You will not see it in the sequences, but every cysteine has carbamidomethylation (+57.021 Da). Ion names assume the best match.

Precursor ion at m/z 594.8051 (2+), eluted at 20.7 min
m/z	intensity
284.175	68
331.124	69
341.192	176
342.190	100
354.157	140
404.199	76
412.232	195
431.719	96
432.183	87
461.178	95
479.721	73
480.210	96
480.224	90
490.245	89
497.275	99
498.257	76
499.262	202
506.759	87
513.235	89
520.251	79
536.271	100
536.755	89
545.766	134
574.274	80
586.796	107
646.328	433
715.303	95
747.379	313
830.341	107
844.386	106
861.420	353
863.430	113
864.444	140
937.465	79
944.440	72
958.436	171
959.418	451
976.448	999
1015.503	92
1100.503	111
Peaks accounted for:
976.448,y9
959.418,y9-NH3
646.328,y6
861.420,y8
747.379,y7
499.262,y5
412.232,y4
341.192,y3
958.436,y9-H2O
844.386,y8-NH3
480.210,y9-NH3^2
513.235,b10-NH3^2
536.755,y10-NH3^2
479.721,y9-H2O^2
331.124,DNT internal
284.175,y2
Peptide candidates: {"VLDNTFSAGHK": "almost certain"}
Chemical formula: C52H81N15O17 | Mass error: +1.8 ppm | Matched intensity: 62% | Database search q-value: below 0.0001 | Protein's organism: Flavobacterium johnsoniae | Neutral mass: 1187.596 Da | Order taken from the database: V1-L2, H10-K11

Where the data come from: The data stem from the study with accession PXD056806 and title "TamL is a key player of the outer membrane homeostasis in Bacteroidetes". Taxon: Flavobacterium johnsoniae. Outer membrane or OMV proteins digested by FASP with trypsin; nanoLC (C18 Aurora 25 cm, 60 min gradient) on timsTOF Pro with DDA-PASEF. Enzyme: trypsin. Note that the instrument was timsTOF Pro.